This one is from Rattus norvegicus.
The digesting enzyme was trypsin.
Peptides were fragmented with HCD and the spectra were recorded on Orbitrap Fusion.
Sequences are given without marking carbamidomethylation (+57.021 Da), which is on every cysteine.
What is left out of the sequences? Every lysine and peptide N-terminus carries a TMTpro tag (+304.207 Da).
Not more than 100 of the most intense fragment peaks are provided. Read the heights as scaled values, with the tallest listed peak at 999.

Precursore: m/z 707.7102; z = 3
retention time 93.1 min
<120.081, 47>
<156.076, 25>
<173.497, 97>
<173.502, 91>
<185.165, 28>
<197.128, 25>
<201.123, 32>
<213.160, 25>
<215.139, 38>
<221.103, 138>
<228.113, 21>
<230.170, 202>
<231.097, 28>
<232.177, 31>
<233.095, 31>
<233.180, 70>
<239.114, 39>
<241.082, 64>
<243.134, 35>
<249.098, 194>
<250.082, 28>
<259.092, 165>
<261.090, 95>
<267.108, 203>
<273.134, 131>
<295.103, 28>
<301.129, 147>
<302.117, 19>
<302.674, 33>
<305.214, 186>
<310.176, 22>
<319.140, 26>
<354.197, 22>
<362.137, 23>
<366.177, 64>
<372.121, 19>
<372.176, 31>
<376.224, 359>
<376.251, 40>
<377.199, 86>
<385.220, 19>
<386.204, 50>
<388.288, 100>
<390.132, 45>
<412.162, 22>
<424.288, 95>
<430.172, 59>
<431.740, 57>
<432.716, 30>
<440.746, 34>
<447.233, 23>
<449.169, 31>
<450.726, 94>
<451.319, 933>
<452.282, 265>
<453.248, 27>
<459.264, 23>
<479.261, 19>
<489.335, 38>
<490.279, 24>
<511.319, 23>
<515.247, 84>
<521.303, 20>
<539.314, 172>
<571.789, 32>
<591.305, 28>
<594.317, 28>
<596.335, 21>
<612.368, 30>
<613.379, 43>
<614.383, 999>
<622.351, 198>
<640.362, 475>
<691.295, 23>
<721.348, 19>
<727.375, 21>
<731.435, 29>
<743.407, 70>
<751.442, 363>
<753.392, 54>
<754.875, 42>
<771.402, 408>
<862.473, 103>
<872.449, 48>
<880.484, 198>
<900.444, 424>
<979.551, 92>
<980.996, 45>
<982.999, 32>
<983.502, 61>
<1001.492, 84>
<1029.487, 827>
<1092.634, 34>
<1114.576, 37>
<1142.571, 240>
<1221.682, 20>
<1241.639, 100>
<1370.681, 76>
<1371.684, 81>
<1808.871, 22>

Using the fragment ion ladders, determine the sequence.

Precursor m/z = 707.7102, charge = 3+, neutral mass = 2120.109 Da.

Beginning at water plus a proton (19.018), read the y ions from the C-terminus:
y1 451.319: +432.301 = K(+304.21)
y2 614.383: +163.064 = Y
y3 751.442: +137.059 = H
y4 880.484: +129.042 = E
y5 979.551: +99.067 = V
y6 1092.634: +113.083 = L/I
y7 1221.682: +129.048 = E
MH+ minus the last y ion: 899.43 = an open gap

b ladder as read from the N-terminus, with a proton (1.007) as the base:
b1 452.282: +451.275 = F with the terminal +304.21
b2 539.314: +87.032 = S
b3 640.362: +101.048 = T
b4 771.402: +131.040 = M
b5 900.444: +129.042 = E
b6 1029.487: +129.043 = E
b7 1142.571: +113.084 = L/I
b8 1241.639: +99.068 = V
b9 1370.681: +129.042 = E
How far from the last b ion to MH+ minus water? 732.42 = an open gap

The peptide assignment is FSTMEELVEHYK, for which the calculated mass is 2120.111 Da. The ladders do not distinguish L from I.

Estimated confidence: near certain
Identified fragments:
120.081 → imm F
185.165 → int(LV-CO)
213.160 → int(LV)
215.139 → int(EL-CO)
231.097 → int(EE-CO)
233.095 → int(TM)
239.114 → int(EH-CO)
241.082 → int(EE-H2O)
243.134 → int(EL)
249.098 → int(EH-H2O)
259.092 → int(EE)
261.090 → int(ME)
267.108 → int(EH)
273.134 → int(HY-CO)
301.129 → int(HY)
305.214 → tag ion
362.137 → int(TME)
366.177 → int(VEH)
372.121 → int(MEE-H2O)
372.176 → int(EEL)
376.224 → y3++
390.132 → int(MEE)
412.162 → int(EHY-H2O)
424.288 → a1
430.172 → int(EHY)
431.740 → y4-H2O++
440.746 → y4++
449.169 → int(STME)
451.319 → y1
452.282 → b1
479.261 → int(LVEH)
490.279 → y5++
511.319 → a2
521.303 → b2-H2O
539.314 → b2
612.368 → a3
614.383 → y2
622.351 → b3-H2O
640.362 → b3
743.407 → a4
751.442 → y3
753.392 → b4-H2O
771.402 → b4
862.473 → y4-H2O
872.449 → a5
880.484 → y4
900.444 → b5
979.551 → y5
1001.492 → a6
1029.487 → b6
1092.634 → y6
1114.576 → a7
1142.571 → b7
1221.682 → y7
1241.639 → b8
1370.681 → b9
1371.684 → b9 iso1